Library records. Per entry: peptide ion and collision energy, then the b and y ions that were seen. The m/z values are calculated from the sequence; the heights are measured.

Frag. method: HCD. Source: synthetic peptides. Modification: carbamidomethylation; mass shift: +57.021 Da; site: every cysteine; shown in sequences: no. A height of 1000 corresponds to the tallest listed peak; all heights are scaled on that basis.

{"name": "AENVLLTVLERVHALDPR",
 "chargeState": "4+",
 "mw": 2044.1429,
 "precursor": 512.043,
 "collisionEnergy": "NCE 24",
 "data": [[175.12,10,"y1"],[201.09,261,"b2"],[272.17,1000,"y2"],[286.16,2,"y5(2+)"],[315.13,88,"b3"],[387.20,12,"y3"],[414.20,56,"b4"],[435.59,4,"y11(3+)"],[469.27,22,"y12(3+)"],[482.28,11,"y8(2+)"],[492.28,2,"b13(3+)"],[500.28,6,"y4"],[506.96,44,"y13(3+)"],[527.28,23,"b5"],[544.66,110,"y14(3+)"],[546.80,15,"y9(2+)"],[571.32,11,"y5"],[577.68,41,"y15(3+)"],[592.00,106,"b16(3+)"],[603.34,47,"y10(2+)"],[615.70,216,"y16(3+)"],[624.35,92,"b17(3+)"],[640.37,10,"b6"],[652.88,32,"y11(2+)"],[658.71,29,"y17(3+)"],[703.40,83,"y12(2+)"],[708.38,2,"y6"],[737.92,3,"b13(2+)"],[741.41,3,"b7"],[759.94,57,"y13(2+)"],[816.48,80,"y14(2+)"]]}

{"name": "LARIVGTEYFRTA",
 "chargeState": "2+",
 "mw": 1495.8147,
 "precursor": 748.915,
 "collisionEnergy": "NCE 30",
 "data": [[185.13,170,"b2"],[191.10,286,"y2"],[341.23,431,"b3"],[553.38,162,"b5"],[653.87,1000,"b11(2+)"],[656.85,174,"y11(2+)"],[657.34,543,"y5"],[704.39,362,"b12(2+)"],[840.49,428,"b8"],[944.45,588,"y8"],[1003.56,315,"b9"],[1043.52,542,"y9"],[1150.63,195,"b10"],[1156.60,437,"y10"]]}

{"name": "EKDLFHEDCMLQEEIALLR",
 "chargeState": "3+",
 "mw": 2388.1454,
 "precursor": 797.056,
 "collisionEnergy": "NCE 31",
 "data": [[175.12,209,"y1"],[258.14,19,"b2"],[288.20,141,"y2"],[373.17,49,"b3"],[401.29,158,"y3"],[472.32,532,"y4"],[507.73,17,"b8(2+)"],[585.41,441,"y5"],[587.75,134,"b9(2+)"],[633.32,17,"b5"],[653.27,158,"b10(2+)"],[709.81,103,"b11(2+)"],[714.45,590,"y6"],[770.38,83,"b6"],[773.84,93,"b12(2+)"],[838.36,64,"b13(2+)"],[843.49,1000,"y7"],[878.92,92,"y14(2+)"],[899.43,59,"b7"],[902.88,46,"b14(2+)"],[952.46,28,"y15(2+)"],[971.55,845,"y8"],[1009.00,23,"y16(2+)"],[1014.45,49,"b8"],[1066.51,89,"y17(2+)"],[1084.64,253,"y9"],[1174.48,68,"b9"],[1215.68,57,"y10"],[1305.52,152,"b10"],[1418.61,81,"b11"],[1490.73,49,"y12"]]}

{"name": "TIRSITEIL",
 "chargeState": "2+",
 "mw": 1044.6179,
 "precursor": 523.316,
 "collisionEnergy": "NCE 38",
 "data": [[132.10,198,"y1"],[215.14,46,"b2"],[245.19,71,"y2"],[371.24,36,"b3"],[458.27,35,"b4"],[571.36,59,"b5"],[672.40,94,"b6"],[801.45,1000,"b7"],[914.53,54,"b8"]]}

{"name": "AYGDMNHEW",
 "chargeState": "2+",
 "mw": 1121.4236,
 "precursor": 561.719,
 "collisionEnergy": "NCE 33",
 "data": [[205.10,411,"y1"],[235.11,363,"b2"],[292.13,123,"b3"],[334.14,41,"y2"],[407.16,16,"b4"],[416.16,21,"y6(2+)"],[471.20,419,"y3"],[526.20,74,"y8(2+)"],[585.24,149,"y4"],[716.28,187,"y5"],[831.31,130,"y6"],[888.33,1000,"y7"],[1051.39,68,"y8"]]}